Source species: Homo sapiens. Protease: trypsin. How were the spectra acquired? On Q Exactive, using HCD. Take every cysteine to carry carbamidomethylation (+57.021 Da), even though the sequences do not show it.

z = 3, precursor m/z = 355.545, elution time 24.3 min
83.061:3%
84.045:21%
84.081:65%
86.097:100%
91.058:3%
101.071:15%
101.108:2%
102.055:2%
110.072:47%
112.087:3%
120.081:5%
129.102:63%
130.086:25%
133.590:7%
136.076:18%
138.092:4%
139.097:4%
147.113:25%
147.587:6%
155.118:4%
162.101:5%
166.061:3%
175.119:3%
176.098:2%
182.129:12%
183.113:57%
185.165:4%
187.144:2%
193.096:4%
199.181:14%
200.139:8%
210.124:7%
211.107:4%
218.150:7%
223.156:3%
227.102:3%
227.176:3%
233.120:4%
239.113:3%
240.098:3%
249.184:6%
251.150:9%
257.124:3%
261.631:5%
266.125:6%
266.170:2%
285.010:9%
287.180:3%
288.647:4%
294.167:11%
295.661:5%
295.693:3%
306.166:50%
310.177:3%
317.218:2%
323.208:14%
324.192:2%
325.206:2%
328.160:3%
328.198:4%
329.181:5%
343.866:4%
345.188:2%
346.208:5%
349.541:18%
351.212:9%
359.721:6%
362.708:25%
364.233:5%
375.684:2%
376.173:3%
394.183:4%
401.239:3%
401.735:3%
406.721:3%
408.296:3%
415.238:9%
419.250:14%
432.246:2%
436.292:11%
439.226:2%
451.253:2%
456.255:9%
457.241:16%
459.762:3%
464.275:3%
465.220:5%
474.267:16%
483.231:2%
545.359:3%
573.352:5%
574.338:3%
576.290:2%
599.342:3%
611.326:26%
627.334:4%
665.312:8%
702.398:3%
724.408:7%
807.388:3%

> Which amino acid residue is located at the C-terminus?
Lysine [K].

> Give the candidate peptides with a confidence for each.
1. QVLLHQQAK	confident

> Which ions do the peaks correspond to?
147.113 (y1) | 218.150 (y2) | 346.208 (y3) | 474.267 (y4) | 611.326 (y5) | 306.166 (y5²⁺) | 724.408 (y6) | 362.708 (y6²⁺) | 419.250 (y7²⁺) | 459.762 (b8²⁺) | 129.102 (y1-H2O) | 130.086 (y1-NH3) | 328.198 (y3-H2O) | 329.181 (y3-NH3) | 456.255 (y4-H2O) | 457.241 (y4-NH3) | 210.124 (b2-H2O) | 211.107 (b2-NH3) | 323.208 (b3-H2O) | 324.192 (b3-NH3) | 436.292 (b4-H2O) | 573.352 (b5-H2O) | 574.338 (b5-NH3) | 287.180 (b5-H2O²⁺) | 702.398 (b6-NH3) | 351.212 (b6-H2O²⁺) | 415.238 (b7-H2O²⁺) | 101.071 (a1) | 200.139 (a2) | 349.541 (p-H2O³⁺) | 199.181 (internal LL-CO) | 223.156 (internal LH-CO) | 227.176 (internal LL) | 251.150 (internal LH) | 257.124 (internal QQ) | 266.125 (internal HQ) | 328.160 (internal QQA) | 364.233 (internal LLH) | 394.183 (internal HQQ) | 465.220 (internal HQQA) | 84.045 (Q-NH3 immonium) | 84.081 (K-NH3 immonium) | 86.097 (L/I immonium) | 101.108 (K immonium) | 110.072 (H immonium)

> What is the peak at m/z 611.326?
m/z 611.326 corresponds to y5, i.e. the last 5 residues (HQQAK), charge 1+.

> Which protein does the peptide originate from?
Lactotransferrin (LTF, P02788), residues 630 to 638.

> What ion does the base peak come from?
That's L/I immonium at m/z 86.097, in other words the immonium ion of leucine or isoleucine.